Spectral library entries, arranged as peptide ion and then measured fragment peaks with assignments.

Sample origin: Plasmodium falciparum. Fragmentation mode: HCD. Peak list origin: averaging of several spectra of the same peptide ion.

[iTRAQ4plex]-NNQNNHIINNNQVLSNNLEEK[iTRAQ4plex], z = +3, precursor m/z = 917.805
1189.666 [94] y9+
1090.592 [301] y8+
979.490 [193] b7+
977.505 [325] y7+
890.477 [114] y6+
866.402 [423] b6+
849.374 [86] b6-NH3+
838.408 [138] a6+
821.385 [69]
782.384 [161] b12++ isotope
781.883 [145] b12++
776.433 [108] y5+
773.371 [155] b12-NH3++
729.342 [530] b5+
726.368 [109]
717.854 [227] b11++
709.344 [110] b11-NH3++
662.388 [141] y4+
660.834 [79] b10++
603.811 [98] b9++
549.303 [223] y3+
546.790 [109] b8++
531.291 [151] y3-H2O+
490.247 [266] b7++
476.249 [90]
456.222 [84] INNN internal
433.704 [803] b6++
425.191 [85] b6-NH3++
420.259 [376] y2+
419.707 [617]
411.195 [216]
405.259 [146]
404.301 [87]
402.248 [180] y2-H2O+
373.197 [73] b2+
343.137 [103] NNN internal
342.178 [103] INN internal
326.111 [89]
309.084 [84]
291.216 [999] y1+
259.153 [156] b1+
252.110 [70] NH internal
244.093 [84]
243.109 [79] NQ internal
230.078 [123]
229.094 [358] NN internal
228.183 [165]
228.135 [136] IN internal
226.119 [99]
226.083 [90]
216.098 [80]
214.119 [137]
212.103 [111]
212.067 [182]
202.083 [136] SN internal
200.140 [125] IN-CO internal
184.072 [121] SN-H2O internal
175.119 [191]
171.077 [77]
145.109 [395] intact tag
136.076 [276]
129.103 [140]
127.087 [211]
110.072 [847] H immonium
Assignment confidence: 0.99

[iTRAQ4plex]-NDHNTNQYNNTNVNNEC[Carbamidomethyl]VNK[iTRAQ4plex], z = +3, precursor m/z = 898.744
1246.525 [73]
1132.497 [99] b8+ isotope
1131.500 [95] b8+
1120.548 [100] y8+
1112.504 [72]
1032.444 [72]
1021.490 [375] y7+
968.433 [287] b7+
907.436 [190] y6+
903.451 [190]
890.403 [73]
840.373 [226] b6+
839.376 [77]
822.370 [80] b6-H2O+
812.708 [220] y19+++
801.914 [140]
752.345 [84]
713.302 [75]
664.357 [319] y4+
625.281 [239] b4+
614.764 [83] b9-NH3++
511.239 [173] b3+
504.325 [251] y3+
488.223 [77]
484.720 [347] b7++
429.204 [186] NTNV internal
420.690 [88] b6++
405.259 [676] y2+
374.180 [222] b2+
361.184 [193]
348.070 [86]
344.121 [100]
343.138 [98]
330.060 [252]
326.111 [102]
312.050 [101]
309.083 [90]
291.215 [946] y1+
288.084 [80]
259.154 [89] b1+
252.110 [81] HN internal
244.094 [167] NE internal
230.077 [236]
229.094 [564] NN internal
228.182 [74]
226.082 [272] NE-H2O internal
216.098 [247] NT internal
212.067 [296]
202.083 [104]
200.140 [75]
184.072 [316]
175.119 [92]
173.501 [140]
156.077 [76]
152.057 [603]
147.113 [165]
145.108 [252] intact tag
136.076 [296] Y immonium
136.062 [999]
133.061 [101]
130.087 [79]
129.102 [259]
110.072 [338] H immonium
101.071 [76] Q immonium
Assignment confidence: 0.99

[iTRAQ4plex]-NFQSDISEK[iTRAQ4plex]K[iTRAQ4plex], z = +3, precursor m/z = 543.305
1091.870 [45]
898.467 [60]
892.567 [53] y5+
839.508 [56]
779.484 [177] y4+
768.469 [63]
748.468 [81]
748.386 [51]
742.401 [279]
736.336 [318] b5+
685.381 [163] y9++
683.295 [45]
678.354 [49]
664.364 [44]
635.357 [249]
634.360 [64]
611.847 [92] y8++
609.340 [66]
603.338 [137] y8-NH3++
602.843 [64] y8-H2O++
592.355 [103]
589.269 [61]
563.411 [201] y2+
559.805 [176]
547.818 [115] y7++
537.634 [183] precursor-NH3+++
537.303 [161] precursor-H2O+++
534.279 [169] b3+
528.982 [50]
526.359 [63]
523.278 [47]
521.786 [475]
520.229 [49]
515.308 [74]
508.801 [71]
504.300 [86] y6++
485.276 [52]
463.264 [64]
455.308 [56]
454.278 [93]
449.734 [118]
446.789 [999] y5++
443.820 [53]
437.781 [71] y5-H2O++
423.732 [75]
419.310 [105]
414.216 [155]
411.673 [43]
404.298 [98]
402.248 [56] EK[iTRAQ4plex] internal
400.721 [62]
400.221 [55]
390.246 [156] y4++
388.268 [72]
378.246 [124]
348.236 [65]
343.210 [73]
332.686 [44]
291.215 [452] y1+
282.210 [131] y2++
259.152 [55] b1+
173.526 [46]
145.109 [175] intact tag
130.064 [54]
Assignment confidence: 0.99